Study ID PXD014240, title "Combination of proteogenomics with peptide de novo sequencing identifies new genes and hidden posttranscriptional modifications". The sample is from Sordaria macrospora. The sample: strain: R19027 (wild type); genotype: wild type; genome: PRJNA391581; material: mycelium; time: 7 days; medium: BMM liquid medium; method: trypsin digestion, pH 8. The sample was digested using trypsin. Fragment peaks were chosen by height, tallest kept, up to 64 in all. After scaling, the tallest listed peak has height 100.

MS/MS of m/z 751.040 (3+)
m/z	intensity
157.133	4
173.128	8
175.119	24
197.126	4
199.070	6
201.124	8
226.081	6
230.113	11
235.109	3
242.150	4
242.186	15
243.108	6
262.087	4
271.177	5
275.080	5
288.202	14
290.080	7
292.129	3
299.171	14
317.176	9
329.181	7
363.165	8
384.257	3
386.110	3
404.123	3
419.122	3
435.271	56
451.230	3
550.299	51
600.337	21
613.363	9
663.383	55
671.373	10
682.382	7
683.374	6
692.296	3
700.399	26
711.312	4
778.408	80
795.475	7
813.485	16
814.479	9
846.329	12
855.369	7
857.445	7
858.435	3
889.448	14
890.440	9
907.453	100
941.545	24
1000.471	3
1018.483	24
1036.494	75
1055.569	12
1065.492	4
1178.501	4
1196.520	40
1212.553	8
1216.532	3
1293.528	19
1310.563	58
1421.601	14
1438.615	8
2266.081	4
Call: LKAATQSLQNC[Carbamidomethyl]EEDLDFLR
Chance of being right: 99%
Chemical formula: C95H155N27O34S | Cleavages seen: 15 of 18 | From protein: Prefoldin subunit 3 (SMACR_03704, A0A8S9A2M7) | Residues: 147-165 | Taxon: Sordaria macrospora | Residues whose order the peaks leave open: L1-K2, T5-Q6
Fragment assignments: 173.13 int SL-CO, 175.12 y(1), 201.12 int SL, 230.11 int TQ, 242.15 int LQ, 242.19 b(2), 243.11 int QN, 262.09 int C[Carbamidomethyl]E-CO, 271.18 y(2)-NH3, 275.08 int NC[Carbamidomethyl], 288.20 y(2), 290.08 int C[Carbamidomethyl]E, 329.18 int QSL, 384.26 b(4), 386.11 int NC[Carbamidomethyl]E-H2O, 404.12 int NC[Carbamidomethyl]E, 419.12 int C[Carbamidomethyl]EE, 435.27 y(3), 550.30 y(4), 613.36 b(6), 663.38 y(5), 682.38 b(7)-H2O, 683.37 b(7)-NH3, 700.40 b(7), 711.31 y(11)-NH3++, 778.41 y(6), 795.48 b(8)-H2O, 813.49 b(8), 889.45 y(7)-H2O, 890.44 y(7)-NH3, 907.45 y(7), 941.55 b(9), 1018.48 y(8)-H2O, 1036.49 y(8), 1055.57 b(10), 1178.50 y(9)-H2O, 1196.52 y(9), 1293.53 y(10)-NH3, 1310.56 y(10), 1421.60 y(11)-NH3, 1438.62 y(11)
Likely interfering peptide: TDC[Carbamidomethyl]SDPGIVSGSGC[Carbamidomethyl]WAPEGGIK, 3+, precursor 750.66. Ions: 600.34 y(6), 671.37 y(7), 846.33 b(8), 857.45 y(8)